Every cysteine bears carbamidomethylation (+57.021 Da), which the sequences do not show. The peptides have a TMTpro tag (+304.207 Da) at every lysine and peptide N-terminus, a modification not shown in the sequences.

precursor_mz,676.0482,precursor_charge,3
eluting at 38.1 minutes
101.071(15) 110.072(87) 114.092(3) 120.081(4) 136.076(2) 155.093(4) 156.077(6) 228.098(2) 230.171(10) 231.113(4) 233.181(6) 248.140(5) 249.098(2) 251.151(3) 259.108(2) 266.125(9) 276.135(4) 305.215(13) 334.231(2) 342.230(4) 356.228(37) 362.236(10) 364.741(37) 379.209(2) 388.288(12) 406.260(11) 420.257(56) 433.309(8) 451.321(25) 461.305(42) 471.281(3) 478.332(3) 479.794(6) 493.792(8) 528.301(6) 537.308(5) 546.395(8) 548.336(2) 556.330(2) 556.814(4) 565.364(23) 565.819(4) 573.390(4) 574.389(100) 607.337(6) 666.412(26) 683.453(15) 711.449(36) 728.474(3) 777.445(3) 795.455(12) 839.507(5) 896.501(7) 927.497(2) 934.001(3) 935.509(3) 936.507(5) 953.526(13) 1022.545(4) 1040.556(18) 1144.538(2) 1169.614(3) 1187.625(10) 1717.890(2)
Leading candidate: GVLHQFSGTETNK, probability 0.99
Modified residues: only the fixed ones
Formula: C77[13C]14H146N20[15N]4O27
Calculated monoisotopic mass: 2025.1140 Da
Share of listed intensity explained: 82%
Bonds covered: 12 of 12
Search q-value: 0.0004
Taxon: Homo sapiens
Order not fixed by the main ion series: none
Ion assignments: {"451.321": "y1", "565.364": "y2", "666.412": "y3", "795.455": "y4", "896.501": "y5", "953.526": "y6", "1040.556": "y7", "1187.625": "y8", "362.236": "b1", "461.305": "b2", "574.389": "b3", "711.449": "b4", "356.228": "b4^2+", "839.507": "b5", "420.257": "b5^2+", "493.792": "b6^2+", "537.308": "b7^2+", "565.819": "b8^2+", "548.336": "y2-NH3", "777.445": "y4-H2O", "935.509": "y6-H2O", "1022.545": "y7-H2O", "1169.614": "y8-H2O", "528.301": "b7-H2O^2+", "556.814": "b8-H2O^2+", "607.337": "b9-H2O^2+", "433.309": "a2", "546.395": "a3", "683.453": "a4", "248.140": "QF-CO internal", "251.151": "LH internal", "266.125": "HQ internal", "276.135": "QF internal", "379.209": "LHQ internal", "101.071": "immonium Q", "110.072": "immonium H", "120.081": "immonium F", "305.215": "intact tag"}

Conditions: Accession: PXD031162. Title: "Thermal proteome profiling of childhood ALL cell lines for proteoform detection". Species: Homo sapiens. Recorded for this sample: material: cells; health: childhood B cell precursor acute lymphoblastic leukemia; extract: soluble protein after heat treatment; fraction: 55. The protein sample was treated with trypsin for digestion. Fragmentation by HCD; spectra measured on Q Exactive HF.